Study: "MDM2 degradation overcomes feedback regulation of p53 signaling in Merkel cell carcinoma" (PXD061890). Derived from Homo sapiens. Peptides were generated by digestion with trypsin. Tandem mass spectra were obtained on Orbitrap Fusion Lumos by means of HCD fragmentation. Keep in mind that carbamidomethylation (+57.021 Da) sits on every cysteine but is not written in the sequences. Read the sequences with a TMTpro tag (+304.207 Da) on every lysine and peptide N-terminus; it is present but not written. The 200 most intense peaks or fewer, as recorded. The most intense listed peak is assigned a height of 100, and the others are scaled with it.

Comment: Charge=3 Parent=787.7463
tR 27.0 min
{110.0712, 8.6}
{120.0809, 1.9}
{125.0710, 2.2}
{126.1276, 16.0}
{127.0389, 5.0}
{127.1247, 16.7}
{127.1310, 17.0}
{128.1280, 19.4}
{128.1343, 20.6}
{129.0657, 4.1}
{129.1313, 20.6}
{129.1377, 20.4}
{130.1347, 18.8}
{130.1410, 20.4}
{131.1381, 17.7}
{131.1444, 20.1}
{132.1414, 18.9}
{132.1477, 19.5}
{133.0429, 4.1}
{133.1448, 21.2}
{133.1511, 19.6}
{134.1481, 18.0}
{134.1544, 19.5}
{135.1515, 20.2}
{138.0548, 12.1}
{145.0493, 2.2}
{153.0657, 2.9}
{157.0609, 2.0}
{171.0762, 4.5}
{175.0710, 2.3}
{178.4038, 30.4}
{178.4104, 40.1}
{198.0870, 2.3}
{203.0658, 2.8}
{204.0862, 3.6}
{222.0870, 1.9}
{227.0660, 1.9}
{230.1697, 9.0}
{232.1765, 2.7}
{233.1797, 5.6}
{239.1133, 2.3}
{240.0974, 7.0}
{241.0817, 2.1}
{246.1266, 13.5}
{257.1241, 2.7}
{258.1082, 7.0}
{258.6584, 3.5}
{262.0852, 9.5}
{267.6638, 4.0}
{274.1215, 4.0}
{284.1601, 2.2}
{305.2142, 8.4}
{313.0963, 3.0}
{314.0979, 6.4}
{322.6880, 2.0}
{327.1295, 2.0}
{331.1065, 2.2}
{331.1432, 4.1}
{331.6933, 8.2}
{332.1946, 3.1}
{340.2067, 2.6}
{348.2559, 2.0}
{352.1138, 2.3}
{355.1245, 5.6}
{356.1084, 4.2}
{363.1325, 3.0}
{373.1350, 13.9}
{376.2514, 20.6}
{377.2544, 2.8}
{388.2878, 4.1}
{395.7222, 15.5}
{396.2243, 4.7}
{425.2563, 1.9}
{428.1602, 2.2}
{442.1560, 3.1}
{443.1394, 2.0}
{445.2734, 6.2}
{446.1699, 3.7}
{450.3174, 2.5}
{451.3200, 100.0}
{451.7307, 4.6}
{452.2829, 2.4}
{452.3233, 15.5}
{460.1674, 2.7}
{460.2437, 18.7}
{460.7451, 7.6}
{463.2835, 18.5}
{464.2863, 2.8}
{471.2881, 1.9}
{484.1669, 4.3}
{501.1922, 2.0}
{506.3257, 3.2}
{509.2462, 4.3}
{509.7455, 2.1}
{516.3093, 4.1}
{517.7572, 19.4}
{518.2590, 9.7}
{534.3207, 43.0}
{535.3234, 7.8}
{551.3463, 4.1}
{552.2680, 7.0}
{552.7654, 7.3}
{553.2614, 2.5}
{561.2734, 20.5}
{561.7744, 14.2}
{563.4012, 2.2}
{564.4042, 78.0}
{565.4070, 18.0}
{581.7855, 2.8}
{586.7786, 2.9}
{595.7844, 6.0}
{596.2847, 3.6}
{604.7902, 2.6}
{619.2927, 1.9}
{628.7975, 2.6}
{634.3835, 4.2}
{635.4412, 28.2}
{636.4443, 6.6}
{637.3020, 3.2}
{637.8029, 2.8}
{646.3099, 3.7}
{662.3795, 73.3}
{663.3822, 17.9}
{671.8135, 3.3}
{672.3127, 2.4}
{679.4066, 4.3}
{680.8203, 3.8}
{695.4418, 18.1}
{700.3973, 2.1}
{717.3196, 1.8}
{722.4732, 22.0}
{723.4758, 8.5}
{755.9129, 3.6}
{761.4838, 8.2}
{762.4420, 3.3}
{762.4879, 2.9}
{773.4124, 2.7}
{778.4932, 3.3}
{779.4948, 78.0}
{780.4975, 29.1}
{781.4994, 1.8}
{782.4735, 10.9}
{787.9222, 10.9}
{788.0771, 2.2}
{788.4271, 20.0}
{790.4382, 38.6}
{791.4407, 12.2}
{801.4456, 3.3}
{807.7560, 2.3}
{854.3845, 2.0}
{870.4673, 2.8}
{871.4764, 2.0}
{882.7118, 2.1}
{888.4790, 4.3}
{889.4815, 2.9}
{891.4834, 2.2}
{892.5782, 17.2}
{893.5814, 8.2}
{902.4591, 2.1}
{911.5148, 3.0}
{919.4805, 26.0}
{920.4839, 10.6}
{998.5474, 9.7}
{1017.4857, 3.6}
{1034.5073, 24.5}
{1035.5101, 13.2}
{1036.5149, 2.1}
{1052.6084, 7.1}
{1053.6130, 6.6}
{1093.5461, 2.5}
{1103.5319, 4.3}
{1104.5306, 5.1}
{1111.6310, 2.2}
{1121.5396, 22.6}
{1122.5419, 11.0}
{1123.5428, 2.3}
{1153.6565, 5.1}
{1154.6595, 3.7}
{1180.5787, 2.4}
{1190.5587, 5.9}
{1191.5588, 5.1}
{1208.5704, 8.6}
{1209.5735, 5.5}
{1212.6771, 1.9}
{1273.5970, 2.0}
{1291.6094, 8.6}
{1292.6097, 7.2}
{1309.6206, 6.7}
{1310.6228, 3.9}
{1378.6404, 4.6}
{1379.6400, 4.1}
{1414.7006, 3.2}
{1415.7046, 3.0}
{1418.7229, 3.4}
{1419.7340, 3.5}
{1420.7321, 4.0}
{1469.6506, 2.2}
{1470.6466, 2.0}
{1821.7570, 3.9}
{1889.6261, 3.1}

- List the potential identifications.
  ASAQQEN(+0.98)SSTCIGSAIK (prob. 99%)

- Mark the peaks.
  126.1276 (reporter) | 127.1247 (reporter) | 127.1310 (reporter) | 128.1280 (reporter) | 128.1343 (reporter) | 129.1313 (reporter) | 129.1377 (reporter) | 130.1347 (reporter) | 130.1410 (reporter) | 131.1381 (reporter) | 131.1444 (reporter) | 132.1414 (reporter) | 132.1477 (reporter) | 133.0429 (imm(C(cam))) | 133.1448 (reporter) | 133.1511 (reporter) | 134.1481 (reporter) | 134.1544 (reporter) | 135.1515 (reporter) | 157.0609 (int SS-H2O) | 175.0710 (int SS) | 203.0658 (int N(+0.98)S) | 240.0974 (int QE-H2O) | 246.1266 (int CI-CO) | 257.1241 (int QQ) | 258.1082 (int QE) | 262.0852 (int TC) | 274.1215 (int CI) | 305.2142 (cleaved tag) | 331.1432 (int CIG) | 348.2559 (a1) | 355.1245 (int QEN(+0.98)-H2O) | 373.1350 (int QEN(+0.98)) | 376.2514 (b1) | 377.2544 (b1 13C) | 445.2734 (b2-H2O) | 451.3200 (y1) | 452.3233 (y1 13C) | 460.1674 (int QEN(+0.98)S) | 463.2835 (b2) | 464.2863 (b2 13C) | 501.1922 (int QQEN(+0.98)) | 506.3257 (a3) | 516.3093 (b3-H2O) | 534.3207 (b3) | 535.3234 (b3 13C) | 564.4042 (y2) | 565.4070 (y2 13C) | 634.3835 (a4) | 635.4412 (y3) | 636.4443 (y3 13C) | 662.3795 (b4) | 663.3822 (b4 13C) | 722.4732 (y4) | 723.4758 (y4 13C) | 761.4838 (y5-H2O) | 762.4420 (a5) | 762.4879 (y5-H2O 13C) | 773.4124 (b5-NH3) | 779.4948 (y5) | 780.4975 (y5 13C) | 781.4994 (y5 13C2) | 790.4382 (b5) | 791.4407 (b5 13C) | 891.4834 (a6) | 892.5782 (y6) | 893.5814 (y6 13C) | 902.4591 (b6-NH3) | 919.4805 (b6) | 920.4839 (b6 13C) | 1017.4857 (b7-NH3) | 1034.5073 (b7) | 1035.5101 (b7 13C) | 1036.5149 (b7 13C2) | 1052.6084 (y7) | 1053.6130 (y7 13C) | 1093.5461 (a8) | 1103.5319 (b8-H2O) | 1104.5306 (b8-H2O 13C) | 1121.5396 (b8) | 1122.5419 (b8 13C) | 1123.5428 (b8 13C2) | 1153.6565 (y8) | 1154.6595 (y8 13C) | 1180.5787 (a9) | 1190.5587 (b9-H2O) | 1191.5588 (b9-H2O 13C) | 1208.5704 (b9) | 1209.5735 (b9 13C) | 1291.6094 (b10-H2O) | 1292.6097 (b10-H2O 13C) | 1309.6206 (b10) | 1310.6228 (b10 13C) | 1469.6506 (b11) | 1470.6466 (b11 13C)

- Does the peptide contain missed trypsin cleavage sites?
  Missed cleavages: none.

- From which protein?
  CDKN2A-interacting protein (CDKN2AIP, Q9NXV6), residues 168 to 184.